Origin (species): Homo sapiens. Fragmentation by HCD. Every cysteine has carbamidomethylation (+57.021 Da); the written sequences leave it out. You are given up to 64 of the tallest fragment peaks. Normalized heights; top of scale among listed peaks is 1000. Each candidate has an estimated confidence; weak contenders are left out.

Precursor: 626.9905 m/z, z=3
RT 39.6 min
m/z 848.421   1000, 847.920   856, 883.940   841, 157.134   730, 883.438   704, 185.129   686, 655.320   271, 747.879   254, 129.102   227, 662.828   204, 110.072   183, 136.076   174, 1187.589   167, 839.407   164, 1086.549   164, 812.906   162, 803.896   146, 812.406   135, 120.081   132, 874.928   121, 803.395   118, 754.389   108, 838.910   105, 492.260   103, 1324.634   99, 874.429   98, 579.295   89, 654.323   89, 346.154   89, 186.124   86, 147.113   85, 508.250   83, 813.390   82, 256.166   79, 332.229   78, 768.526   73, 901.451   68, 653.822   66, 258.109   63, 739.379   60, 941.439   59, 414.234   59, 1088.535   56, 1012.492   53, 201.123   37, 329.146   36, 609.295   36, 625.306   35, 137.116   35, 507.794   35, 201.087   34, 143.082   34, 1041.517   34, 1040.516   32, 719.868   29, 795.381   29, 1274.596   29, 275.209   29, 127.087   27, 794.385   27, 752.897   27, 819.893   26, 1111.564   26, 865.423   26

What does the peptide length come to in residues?
Residue count: 17.

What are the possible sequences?
IAAEGIHTGQFVYCGKK (prob. 99%)

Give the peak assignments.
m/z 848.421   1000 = y15++ 13C, 847.920   856 = y15++, 883.940   841 = y16++ 13C, 157.134   730 = a2, 883.438   704 = y16++, 185.129   686 = b2, 655.320   271 = y5, 747.879   254 = y13++, 129.102   227 = y1-H2O, 662.828   204 = y11++, 110.072   183 = H immonium, 136.076   174 = Y immonium, 1187.589   167 = y10, 839.407   164 = y15-NH3++, 1086.549   164 = y9, 812.906   162 = y14++ 13C, 803.896   146 = y14-NH3++, 812.406   135 = y14++, 120.081   132 = F immonium, 874.928   121 = y16-NH3++, 803.395   118 = y14-H2O++, 754.389   108 = y6, 838.910   105 = y15-H2O++, 492.260   103 = y4, 1324.634   99 = y11, 874.429   98 = y16-H2O++, 579.295   89 = unassigned, 654.323   89 = y11-H2O++ 13C, 346.154   89 = int(CGK), 186.124   86 = int(GK), 147.113   85 = y1, 508.250   83 = unassigned, 813.390   82 = unassigned, 256.166   79 = b3, 332.229   78 = y3, 768.526   73 = unassigned, 901.451   68 = y7, 653.822   66 = y11-H2O++, 258.109   63 = int(AEG), 739.379   60 = unassigned, 941.439   59 = unassigned, 414.234   59 = unassigned, 1088.535   56 = unassigned, 1012.492   53 = y8-NH3, 201.123   37 = unassigned, 329.146   36 = int(AAEG), 609.295   36 = unassigned, 625.306   35 = unassigned, 137.116   35 = unassigned, 507.794   35 = unassigned, 201.087   34 = int(AE), 143.082   34 = int(AA), 1041.517   34 = unassigned, 1040.516   32 = unassigned, 719.868   29 = unassigned, 795.381   29 = unassigned, 1274.596   29 = unassigned, 275.209   29 = y2, 127.087   27 = unassigned, 794.385   27 = unassigned, 752.897   27 = unassigned, 819.893   26 = unassigned, 1111.564   26 = unassigned, 865.423   26 = unassigned

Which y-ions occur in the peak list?
y1, y2, y3, y4, y5, y6, y7, y9, y10, y11, y13, y14, y15 and y16.

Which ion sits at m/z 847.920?
m/z 847.920, ion y15++, the last 15 residues (AEGIHTGQFVYCGKK), charge 2+.

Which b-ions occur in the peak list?
b2 and b3.